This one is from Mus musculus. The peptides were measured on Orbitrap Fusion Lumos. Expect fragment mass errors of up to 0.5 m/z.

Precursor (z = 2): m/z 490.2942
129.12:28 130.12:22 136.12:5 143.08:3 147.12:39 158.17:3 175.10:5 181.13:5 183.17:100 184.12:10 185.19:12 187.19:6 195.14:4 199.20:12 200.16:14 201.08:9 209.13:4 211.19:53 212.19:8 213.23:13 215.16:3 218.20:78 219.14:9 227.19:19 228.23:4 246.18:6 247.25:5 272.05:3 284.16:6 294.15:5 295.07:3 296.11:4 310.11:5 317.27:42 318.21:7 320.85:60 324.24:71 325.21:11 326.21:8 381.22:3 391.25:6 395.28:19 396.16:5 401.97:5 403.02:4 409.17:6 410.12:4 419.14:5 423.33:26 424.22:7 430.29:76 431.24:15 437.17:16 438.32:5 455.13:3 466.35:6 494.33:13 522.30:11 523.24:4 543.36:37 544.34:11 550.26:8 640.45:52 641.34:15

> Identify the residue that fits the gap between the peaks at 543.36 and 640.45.
Between the peaks lies a gap of 97.09, matching proline (P), for which the residue mass is 97.05.

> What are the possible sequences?
1. [-17.0265]-QDLPILVAK | high

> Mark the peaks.
129.12 y1-H2O
147.12 y1
199.20 a2
200.16 y2-H2O
209.13 b2-H2O
218.20 y2
227.19 b2
317.27 y3
320.85 y6^2+
409.17 a4
419.14 b4-H2O
430.29 y4
431.24 y4 iso1
437.17 b4
438.32 b4 iso1
522.30 a5
543.36 y5
544.34 y5 iso1
550.26 b5
640.45 y6
641.34 y6 iso1

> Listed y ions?
y1, y2, y3, y4, y5 and y6.

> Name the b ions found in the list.
b2, b4 and b5.

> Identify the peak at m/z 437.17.
m/z 437.17 is b4: the first 4 residues (QDLP), charge 1+.